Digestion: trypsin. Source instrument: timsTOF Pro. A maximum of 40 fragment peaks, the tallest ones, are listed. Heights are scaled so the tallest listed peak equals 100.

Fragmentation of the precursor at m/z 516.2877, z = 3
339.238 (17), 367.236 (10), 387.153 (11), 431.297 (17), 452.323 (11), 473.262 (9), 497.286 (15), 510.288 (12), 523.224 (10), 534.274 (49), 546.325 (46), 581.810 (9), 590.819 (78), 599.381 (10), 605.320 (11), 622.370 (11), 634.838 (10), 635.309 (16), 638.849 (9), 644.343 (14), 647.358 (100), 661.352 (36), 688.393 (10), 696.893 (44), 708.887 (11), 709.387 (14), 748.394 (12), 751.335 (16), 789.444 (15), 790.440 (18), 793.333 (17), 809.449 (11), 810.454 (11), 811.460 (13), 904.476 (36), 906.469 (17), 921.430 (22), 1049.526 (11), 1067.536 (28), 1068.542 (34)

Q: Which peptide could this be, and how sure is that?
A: GPVIIYDKDN[Deamidated]GVKK (0.98)

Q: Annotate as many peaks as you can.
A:
| m/z | ion |
|---|---|
| 647.358 | y11²⁺ |
| 590.819 | y10²⁺ |
| 534.274 | y9²⁺ |
| 546.325 | y5 |
| 696.893 | y12²⁺ |
| 661.352 | y6 |
| 904.476 | y8 |
| 1068.542 | y9 M+1 |
| 1067.536 | y9 |
| 431.297 | y4 |
| 339.238 | a4 |
| 789.444 | y7 |
| 510.288 | p-H2O³⁺ |
| 387.153 | internal DN[Deamidated]GV |
| 1049.526 | y9-H2O |
| 367.236 | b4 |
| 581.810 | y10-H2O²⁺ |
| 638.849 | y11-NH3²⁺ |